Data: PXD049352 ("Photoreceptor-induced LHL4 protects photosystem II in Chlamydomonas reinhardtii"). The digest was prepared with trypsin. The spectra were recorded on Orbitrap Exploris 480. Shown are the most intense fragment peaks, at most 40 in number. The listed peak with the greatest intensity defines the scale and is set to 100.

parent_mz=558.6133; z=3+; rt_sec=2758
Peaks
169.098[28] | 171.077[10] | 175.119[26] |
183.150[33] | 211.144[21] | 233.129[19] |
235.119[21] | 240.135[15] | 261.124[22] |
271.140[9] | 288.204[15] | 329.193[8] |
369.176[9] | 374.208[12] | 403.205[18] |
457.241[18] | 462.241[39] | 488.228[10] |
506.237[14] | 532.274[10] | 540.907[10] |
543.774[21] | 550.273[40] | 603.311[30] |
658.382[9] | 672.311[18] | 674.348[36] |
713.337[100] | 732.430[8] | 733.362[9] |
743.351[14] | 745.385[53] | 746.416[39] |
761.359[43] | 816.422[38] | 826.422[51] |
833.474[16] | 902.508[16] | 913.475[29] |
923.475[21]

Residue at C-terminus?
Arginine (R)

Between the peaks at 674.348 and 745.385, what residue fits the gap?
Subtraction gives 71.037, which matches the residue mass of alanine (A) (71.037).

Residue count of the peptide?
17 residues.

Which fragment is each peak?
* 745.385 = y(7)
* 761.359 = b(8)
* 816.422 = y(8)
* 674.348 = y(6)
* 603.311 = y(5)
* 913.475 = y(9)
* 175.119 = y(1)
* 235.119 = b(2)
* 457.241 = y(9)^2+
* 672.311 = b(7)-18
* 288.204 = y(2)
* 240.135 = int. APA
* 743.351 = b(8)-18
* 506.237 = b(5)
* 532.274 = y(4)
* 488.228 = b(5)-18
* 369.176 = int. PGVD
* 733.362 = a(8)

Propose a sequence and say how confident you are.
HPGVDPSAPAAAADEIR - almost certain

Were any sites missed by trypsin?
There are none.

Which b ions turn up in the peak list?
b2, b5 and b8.